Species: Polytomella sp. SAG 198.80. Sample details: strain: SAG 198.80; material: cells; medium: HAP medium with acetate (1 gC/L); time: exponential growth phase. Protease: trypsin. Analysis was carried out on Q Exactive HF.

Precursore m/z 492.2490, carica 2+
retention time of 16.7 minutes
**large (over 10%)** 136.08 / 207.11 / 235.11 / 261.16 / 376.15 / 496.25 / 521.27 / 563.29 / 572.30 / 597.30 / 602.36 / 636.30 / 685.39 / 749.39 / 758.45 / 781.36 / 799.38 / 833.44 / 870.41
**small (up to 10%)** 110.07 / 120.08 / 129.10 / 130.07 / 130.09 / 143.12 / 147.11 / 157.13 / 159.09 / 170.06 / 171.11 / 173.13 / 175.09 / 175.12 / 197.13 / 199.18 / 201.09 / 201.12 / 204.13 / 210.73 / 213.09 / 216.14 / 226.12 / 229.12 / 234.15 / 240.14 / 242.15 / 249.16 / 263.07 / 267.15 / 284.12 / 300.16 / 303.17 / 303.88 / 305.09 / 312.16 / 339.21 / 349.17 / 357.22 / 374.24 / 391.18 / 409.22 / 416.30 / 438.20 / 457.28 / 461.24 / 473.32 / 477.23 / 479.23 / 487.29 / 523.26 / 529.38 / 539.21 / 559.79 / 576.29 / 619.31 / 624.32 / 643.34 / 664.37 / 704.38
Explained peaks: 749.39 is y6, 685.39 is y6-64, 207.11 is a2, 636.30 is y5, 136.08 is immonium Y, 572.30 is y5-64, 235.11 is b2, 521.27 is y4, 376.15 is internal-LDM[Oxidation], 261.16 is y2, 129.10 is y1-18, 457.28 is y4-64, 374.24 is y3, 147.11 is y1, 130.09 is y1-17
Interpretation: AYLDM[Oxidation]LNK
ID confidence: 99%
PTMs: oxidation on M5 | Calculated monoisotopic mass: 982.4794 Da | Mass error: +4.1 ppm | Intensity explained: 50% | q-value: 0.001 | From protein: superoxide dismutase (PPAR00522_LOCUS9956, A0A7S0YFL5) | Protein positions: 62-69 | Precursor neutral mass: 982.483 Da